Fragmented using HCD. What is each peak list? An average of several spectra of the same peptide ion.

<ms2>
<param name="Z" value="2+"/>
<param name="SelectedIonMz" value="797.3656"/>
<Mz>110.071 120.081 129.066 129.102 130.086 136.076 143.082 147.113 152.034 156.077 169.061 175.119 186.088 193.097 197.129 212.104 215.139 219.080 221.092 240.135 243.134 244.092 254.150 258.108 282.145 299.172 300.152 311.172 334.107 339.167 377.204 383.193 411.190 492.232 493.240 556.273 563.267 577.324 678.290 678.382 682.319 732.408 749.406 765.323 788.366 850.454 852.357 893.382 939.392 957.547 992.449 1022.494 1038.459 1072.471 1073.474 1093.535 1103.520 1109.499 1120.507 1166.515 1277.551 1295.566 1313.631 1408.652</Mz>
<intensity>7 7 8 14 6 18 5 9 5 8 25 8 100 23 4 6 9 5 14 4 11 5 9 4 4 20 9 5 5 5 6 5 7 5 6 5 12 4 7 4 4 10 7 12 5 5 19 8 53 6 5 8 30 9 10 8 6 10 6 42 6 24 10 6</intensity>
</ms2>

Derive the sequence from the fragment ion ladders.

The precursor, m/z 797.3656 with charge state 2+, has neutral mass 1592.717 Da.

The y series goes from the C-terminus, and its starting value is water plus a proton (19.018):
y1 147.113: +128.095 = K
y3 377.204: +230.091 = a gap consistent with E + T, or M + V
y4 492.232: +115.028 = perhaps D
y5 563.267: +71.035 = A
y6 678.290: +115.023 = D
y7 765.323: +87.033 = S
y8 852.357: +87.034 = S
y9 939.392: +87.035 = S
y10 1038.459: +99.067 = V
y11 1109.499: +71.040 = A
y12 1166.515: +57.016 = G
y13 1295.566: +129.051 = E
y14 1408.652: +113.086 = L/I
From the last y ion to the intact peptide (MH+): 185.07 = a gap consistent with A + N, or G + Q

Stepping through the b ions from the N-terminus, beginning from a proton (1.007):
b2 186.088: +185.081 = a gap consistent with A + N, or G + Q
b3 299.172: +113.084 = L/I
b? 556.273: +257.101 = a gap consistent with A + W, or E + Q

Sequence with mass gaps: <gap 185.081>LEGAVSSSDA<gap 115.028><gap 230.091>K. L is written for L/I.

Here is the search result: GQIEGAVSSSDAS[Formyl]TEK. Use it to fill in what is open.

- GQ: calculated 185.080, observed 185.081
- S[Formyl]: calculated 115.027, observed 115.028
- TE: calculated 230.090, observed 230.091
Its calculated mass is 1592.717 Da, and the precursor gives 1592.717.

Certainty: high, 95%
Fragment matches: 129.066 int GA, 129.102 y1-H2O, 130.086 y1-NH3, 147.113 y1, 169.061 b2-NH3, 186.088 b2, 215.139 int IE-CO, 243.134 int IE, 258.108 int EGA, 282.145 b3-NH3, 299.172 b3, 300.152 int IEG, 377.204 y3, 411.190 b4-NH3, 492.232 y4, 556.273 b6, 563.267 y5, 678.290 y6, 765.323 y7, 788.366 precursor-H2O(2+), 852.357 y8, 939.392 y9, 1038.459 y10, 1109.499 y11, 1166.515 y12, 1277.551 y13-H2O, 1295.566 y13, 1408.652 y14